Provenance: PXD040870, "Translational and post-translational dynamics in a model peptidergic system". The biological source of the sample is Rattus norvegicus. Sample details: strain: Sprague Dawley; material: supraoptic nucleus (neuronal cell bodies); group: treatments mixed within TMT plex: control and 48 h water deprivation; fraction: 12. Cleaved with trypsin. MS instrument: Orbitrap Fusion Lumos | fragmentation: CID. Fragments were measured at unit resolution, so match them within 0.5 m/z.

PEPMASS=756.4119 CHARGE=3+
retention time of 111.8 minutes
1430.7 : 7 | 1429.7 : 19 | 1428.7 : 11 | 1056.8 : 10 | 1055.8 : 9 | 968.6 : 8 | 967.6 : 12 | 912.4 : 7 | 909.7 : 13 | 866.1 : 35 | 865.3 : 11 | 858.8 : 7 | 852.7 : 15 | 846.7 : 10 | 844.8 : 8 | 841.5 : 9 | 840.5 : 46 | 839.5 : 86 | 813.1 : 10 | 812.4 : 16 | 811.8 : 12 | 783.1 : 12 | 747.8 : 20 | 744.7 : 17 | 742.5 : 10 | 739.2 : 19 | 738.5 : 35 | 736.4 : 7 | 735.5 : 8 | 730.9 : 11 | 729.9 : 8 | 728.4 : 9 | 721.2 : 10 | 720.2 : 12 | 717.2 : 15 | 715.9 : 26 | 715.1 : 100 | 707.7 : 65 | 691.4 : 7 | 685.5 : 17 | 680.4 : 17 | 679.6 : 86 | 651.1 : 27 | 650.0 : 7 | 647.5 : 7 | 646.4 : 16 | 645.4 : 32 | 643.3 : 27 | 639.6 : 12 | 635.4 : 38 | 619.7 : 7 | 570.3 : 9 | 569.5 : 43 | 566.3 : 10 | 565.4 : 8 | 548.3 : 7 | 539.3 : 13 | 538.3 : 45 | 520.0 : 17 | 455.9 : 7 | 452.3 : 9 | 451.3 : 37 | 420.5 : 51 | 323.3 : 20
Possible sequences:
* [TMTpro]-DEGTAFLVYGAPGFSK[TMTpro]: 99%
Mass error: +0.3 ppm
Intensity explained: 48%
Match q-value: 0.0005
Protein match: Carboxylic ester hydrolase (Bche, A0A8J8XQI9)
Position in protein: 353-368
Order not fixed by the main ion series: D1-V8
Interpreted peaks: 420.5 = y5²⁺, 451.3 = y1, 452.3 = y1 M+1, 455.9 = y6²⁺, 538.3 = y2, 539.3 = y2 M+1, 566.3 = y8²⁺, 569.5 = b8²⁺, 651.1 = b9²⁺, 679.6 = b10²⁺, 685.5 = y3, 715.1 = b11²⁺, 742.5 = y4, 783.1 = b13-H2O²⁺, 839.5 = y5, 840.5 = y5 M+1, 967.6 = y7, 968.6 = y7 M+1, 1428.7 = b11